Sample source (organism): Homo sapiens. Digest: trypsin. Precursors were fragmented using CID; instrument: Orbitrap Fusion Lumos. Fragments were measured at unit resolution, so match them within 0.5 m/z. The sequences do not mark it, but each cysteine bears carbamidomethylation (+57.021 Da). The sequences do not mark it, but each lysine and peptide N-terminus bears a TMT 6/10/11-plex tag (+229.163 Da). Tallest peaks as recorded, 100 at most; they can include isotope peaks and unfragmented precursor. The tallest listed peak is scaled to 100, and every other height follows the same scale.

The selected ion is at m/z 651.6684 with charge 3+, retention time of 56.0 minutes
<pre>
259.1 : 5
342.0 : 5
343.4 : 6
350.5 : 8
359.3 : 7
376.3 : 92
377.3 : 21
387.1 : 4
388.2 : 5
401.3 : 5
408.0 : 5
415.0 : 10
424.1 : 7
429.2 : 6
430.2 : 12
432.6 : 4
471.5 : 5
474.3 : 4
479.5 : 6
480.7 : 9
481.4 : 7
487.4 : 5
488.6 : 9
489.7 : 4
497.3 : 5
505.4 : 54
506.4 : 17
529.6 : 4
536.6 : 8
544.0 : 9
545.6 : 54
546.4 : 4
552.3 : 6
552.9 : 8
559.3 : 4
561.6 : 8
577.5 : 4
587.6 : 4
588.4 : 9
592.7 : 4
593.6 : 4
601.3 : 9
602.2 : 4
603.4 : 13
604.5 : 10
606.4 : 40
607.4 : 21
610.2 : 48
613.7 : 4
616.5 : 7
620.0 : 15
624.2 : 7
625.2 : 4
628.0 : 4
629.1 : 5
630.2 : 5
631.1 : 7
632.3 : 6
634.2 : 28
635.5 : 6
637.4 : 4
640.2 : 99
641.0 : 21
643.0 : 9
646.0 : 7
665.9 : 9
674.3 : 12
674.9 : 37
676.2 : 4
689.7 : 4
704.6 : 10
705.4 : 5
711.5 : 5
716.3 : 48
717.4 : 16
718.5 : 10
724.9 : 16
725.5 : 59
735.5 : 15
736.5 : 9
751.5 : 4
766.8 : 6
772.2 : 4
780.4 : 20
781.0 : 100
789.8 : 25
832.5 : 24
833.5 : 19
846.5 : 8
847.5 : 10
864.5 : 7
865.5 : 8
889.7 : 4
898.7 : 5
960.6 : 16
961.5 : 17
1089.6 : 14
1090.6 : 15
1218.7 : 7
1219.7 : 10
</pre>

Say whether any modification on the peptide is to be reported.
No.

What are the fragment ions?
b1 at 343.4, y1 at 376.3, y1 M+1 at 377.3, b2 at 474.3, b6²⁺ at 480.7, y2-H2O at 487.4, y6²⁺ at 497.3, y2 at 505.4, y2 M+1 at 506.4, b7²⁺ at 545.6, y3-H2O at 588.4, b3 at 603.4, y3 at 606.4, y3 M+1 at 607.4, b8²⁺ at 610.2, b9²⁺ at 674.3, b4 at 704.6, b4 M+1 at 705.4, b10²⁺ at 724.9, y4 at 735.5, y4 M+1 at 736.5, b11²⁺ at 789.8, b5 at 832.5, y5-H2O at 846.5, y5-NH3 at 847.5, y5 at 864.5, b6 at 960.6, b7 at 1089.6, b8 at 1218.7

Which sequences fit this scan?
#1 LMETQQEEETEK - secure, 99%

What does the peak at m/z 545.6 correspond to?
m/z 545.6, ion b7²⁺, the first 7 residues (LMETQQE), charge 2+.